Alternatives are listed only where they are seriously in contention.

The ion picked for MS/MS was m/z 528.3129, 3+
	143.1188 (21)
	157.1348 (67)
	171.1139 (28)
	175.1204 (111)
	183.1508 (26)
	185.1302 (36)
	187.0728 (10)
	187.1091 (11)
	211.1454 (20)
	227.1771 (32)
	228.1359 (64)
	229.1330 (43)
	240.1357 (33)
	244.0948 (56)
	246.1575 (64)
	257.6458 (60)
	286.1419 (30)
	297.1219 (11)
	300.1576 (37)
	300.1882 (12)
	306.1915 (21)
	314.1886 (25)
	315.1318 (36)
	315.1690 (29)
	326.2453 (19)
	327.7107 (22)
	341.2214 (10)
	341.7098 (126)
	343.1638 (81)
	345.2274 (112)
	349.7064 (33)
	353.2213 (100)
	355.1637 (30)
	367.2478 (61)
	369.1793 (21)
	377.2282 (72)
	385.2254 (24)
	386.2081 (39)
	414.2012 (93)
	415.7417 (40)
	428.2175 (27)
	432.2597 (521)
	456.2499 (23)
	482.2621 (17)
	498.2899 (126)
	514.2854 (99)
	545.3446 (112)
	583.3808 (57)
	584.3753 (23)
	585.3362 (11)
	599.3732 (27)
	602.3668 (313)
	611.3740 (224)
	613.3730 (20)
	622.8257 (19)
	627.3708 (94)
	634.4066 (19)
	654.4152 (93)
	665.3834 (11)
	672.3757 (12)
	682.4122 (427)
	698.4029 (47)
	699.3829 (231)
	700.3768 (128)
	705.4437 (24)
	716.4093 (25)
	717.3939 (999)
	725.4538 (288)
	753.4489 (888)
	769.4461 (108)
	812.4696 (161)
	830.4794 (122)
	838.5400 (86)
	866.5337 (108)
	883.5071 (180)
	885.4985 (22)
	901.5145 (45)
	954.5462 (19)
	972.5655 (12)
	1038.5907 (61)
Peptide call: RPLMLAALN[Deamidated]GLSVAR, 0.99
PTMs: deamidation on N9; Calculated monoisotopic mass: 1581.9025 Da; Error: +9.1 ppm; Share of listed intensity explained: 79%; From protein: Tyrosine-protein phosphatase non-receptor type 14 (PTPN14, Q15678); Location: 863-877; Neutral mass: 1581.917 Da; Residues the ladder does not order: R1-P2
Peak assignments: {"internal-GL-CO": 143.1188, "internal-LA-CO": 157.1348, "internal-GL": 171.1139, "y1+": 175.1204, "internal-PL-CO": 183.1508, "internal-LA": 185.1302, "internal-SV": 187.1091, "internal-PL": 211.1454, "y2-NH3+": 229.1330, "y2+": 246.1575, "internal-LN[Deamidated]G": 286.1419, "internal-ALN[Deamidated]": 300.1576, "b5++": 306.1915, "b6++": 341.7098, "y3+": 345.2274, "b3+": 367.2478, "b7++": 377.2282, "y8++": 415.7417, "y4+": 432.2597, "b4+": 498.2899, "y5+": 545.3446, "a5+": 583.3808, "y6-NH3+": 585.3362, "y6+": 602.3668, "b5+": 611.3740, "a6+": 654.4152, "y13++": 665.3834, "b6+": 682.4122, "y7-H2O+": 699.3829, "y7+": 717.3939, "a7+": 725.4538, "b7+": 753.4489, "y8-H2O+": 812.4696, "y8+": 830.4794, "a8+": 838.5400, "b8+": 866.5337, "y9-H2O+": 883.5071, "y9+": 901.5145, "y10-H2O+": 954.5462, "b10+": 1038.5907}

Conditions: The sample comes from Homo sapiens. Digestion of the proteins employed trypsin. The technique used to fragment the peptides was HCD.